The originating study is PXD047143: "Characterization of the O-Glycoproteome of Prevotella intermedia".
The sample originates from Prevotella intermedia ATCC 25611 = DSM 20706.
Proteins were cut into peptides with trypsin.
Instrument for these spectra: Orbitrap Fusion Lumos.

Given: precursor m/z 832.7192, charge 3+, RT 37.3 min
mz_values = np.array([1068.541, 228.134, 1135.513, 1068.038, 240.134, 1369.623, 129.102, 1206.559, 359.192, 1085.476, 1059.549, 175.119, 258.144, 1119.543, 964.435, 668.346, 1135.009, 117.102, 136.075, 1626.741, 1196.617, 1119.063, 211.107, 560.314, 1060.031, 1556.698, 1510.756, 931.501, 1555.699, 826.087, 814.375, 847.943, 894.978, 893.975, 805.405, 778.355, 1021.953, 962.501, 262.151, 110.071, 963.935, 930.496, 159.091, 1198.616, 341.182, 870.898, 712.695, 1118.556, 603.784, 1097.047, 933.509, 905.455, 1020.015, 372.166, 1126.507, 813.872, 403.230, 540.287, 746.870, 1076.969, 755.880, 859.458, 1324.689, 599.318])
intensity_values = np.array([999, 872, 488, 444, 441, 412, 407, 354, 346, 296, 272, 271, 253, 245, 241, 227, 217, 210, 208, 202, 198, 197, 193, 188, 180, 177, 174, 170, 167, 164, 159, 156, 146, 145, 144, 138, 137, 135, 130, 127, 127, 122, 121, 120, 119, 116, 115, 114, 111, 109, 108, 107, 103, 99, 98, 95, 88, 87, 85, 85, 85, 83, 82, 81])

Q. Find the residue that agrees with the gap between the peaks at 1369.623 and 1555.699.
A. Observed 186.076, residue mass 186.079, matched to tryptophan (W).

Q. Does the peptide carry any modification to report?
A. No modification to report.

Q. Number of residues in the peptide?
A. The peptide has 22 residues.

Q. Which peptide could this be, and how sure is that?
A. VQVGADWNAWYSGQEHGAHLDR
Match probability: 0.99

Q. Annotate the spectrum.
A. 228.13 [b2], 1135.51 [y20++ isotope], 1369.62 [y12], 1206.56 [y11], 1085.48 [y19++], 175.12 [y1], 964.44 [y16++ isotope], 668.35 [y6], 1135.01 [y20++], 136.08 [Y immonium], 1626.74 [y14], 211.11 [b2-NH3], 1556.70 [y13 isotope], 1555.70 [y13], 814.38 [y14++ isotope], 805.41 [y7], 778.36 [y13++], 110.07 [H immonium], 963.94 [y16++], 159.09 [W immonium], 870.90 [y15++], 603.78 [y11++], 372.17 [internal-WNA], 1126.51 [y20-NH3++], 813.87 [y14++], 403.23 [y3], 540.29 [y4], 1076.97 [y19-NH3++]

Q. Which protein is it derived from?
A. Cell envelope biogenesis protein OmpA (CTM50_06640, A0A2D3NBJ3), residues 36 to 57; number of other genes with the same peptide: 2.

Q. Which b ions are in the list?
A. b2.